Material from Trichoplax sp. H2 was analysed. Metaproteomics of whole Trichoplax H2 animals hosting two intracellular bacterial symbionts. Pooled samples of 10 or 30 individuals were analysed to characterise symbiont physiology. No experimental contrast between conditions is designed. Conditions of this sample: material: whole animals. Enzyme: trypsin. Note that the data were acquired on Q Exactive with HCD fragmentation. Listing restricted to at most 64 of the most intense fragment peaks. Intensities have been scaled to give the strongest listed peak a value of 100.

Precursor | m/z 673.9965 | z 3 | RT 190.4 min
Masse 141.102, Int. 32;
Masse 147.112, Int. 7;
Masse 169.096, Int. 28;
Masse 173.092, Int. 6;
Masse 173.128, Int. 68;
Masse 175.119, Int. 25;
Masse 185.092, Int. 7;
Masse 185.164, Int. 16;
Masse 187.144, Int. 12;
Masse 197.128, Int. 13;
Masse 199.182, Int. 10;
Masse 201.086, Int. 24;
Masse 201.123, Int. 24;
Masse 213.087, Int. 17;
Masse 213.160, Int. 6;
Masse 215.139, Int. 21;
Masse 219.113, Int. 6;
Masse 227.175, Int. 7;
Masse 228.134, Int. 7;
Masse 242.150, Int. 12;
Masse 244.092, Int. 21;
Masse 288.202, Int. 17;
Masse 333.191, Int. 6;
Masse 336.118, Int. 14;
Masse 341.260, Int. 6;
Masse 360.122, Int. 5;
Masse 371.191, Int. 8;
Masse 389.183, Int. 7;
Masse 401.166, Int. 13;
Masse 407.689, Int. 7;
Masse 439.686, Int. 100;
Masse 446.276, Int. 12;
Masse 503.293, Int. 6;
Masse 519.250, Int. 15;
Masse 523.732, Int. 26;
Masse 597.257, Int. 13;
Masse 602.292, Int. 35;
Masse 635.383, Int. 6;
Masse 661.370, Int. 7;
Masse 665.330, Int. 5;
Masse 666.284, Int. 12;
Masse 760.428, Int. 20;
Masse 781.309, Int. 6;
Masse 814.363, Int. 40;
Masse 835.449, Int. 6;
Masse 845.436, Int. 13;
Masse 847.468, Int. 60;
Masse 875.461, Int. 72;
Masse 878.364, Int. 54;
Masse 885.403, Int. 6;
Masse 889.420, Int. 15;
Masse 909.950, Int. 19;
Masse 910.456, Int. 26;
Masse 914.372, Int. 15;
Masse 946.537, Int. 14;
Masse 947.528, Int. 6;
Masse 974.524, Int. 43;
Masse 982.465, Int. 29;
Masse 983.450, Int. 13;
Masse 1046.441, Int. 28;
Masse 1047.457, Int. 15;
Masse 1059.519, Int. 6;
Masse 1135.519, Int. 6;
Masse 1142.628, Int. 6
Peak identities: {"y1": 175.119, "y5": 519.250, "y6": 666.284, "y7": 781.309, "y8": 878.364, "y8^2+": 439.686, "y10": 1046.441, "y10^2+": 523.732, "b3": 333.191, "b4": 446.276, "b5": 503.293, "b7": 661.370, "b8": 760.428, "b9": 875.461, "b10": 974.524, "b12": 1142.628, "y6-CH4SO": 602.292, "y8-CH4SO": 814.363, "y8-CH4SO^2+": 407.689, "y9-CH4SO": 885.403, "b2-NH3": 169.096, "a9": 847.468, "a10": 946.537, "PDM[+15.9949] internal": 360.122, "GVDV internal": 371.191}
Interpretation: KGFLGTGVDVPAPDM[+15.9949]GTGER
Confidence in the match: near certain
Mods: oxidation on M15
Molecular formula: C86H138N24O30S
Precursor mass error: -2.7 ppm
Bond coverage: 12 of 19
Neutral mass: 2018.968 Da
Order not shown by the fragments: K1-F3, T6-G7, P11-A12, G16-E19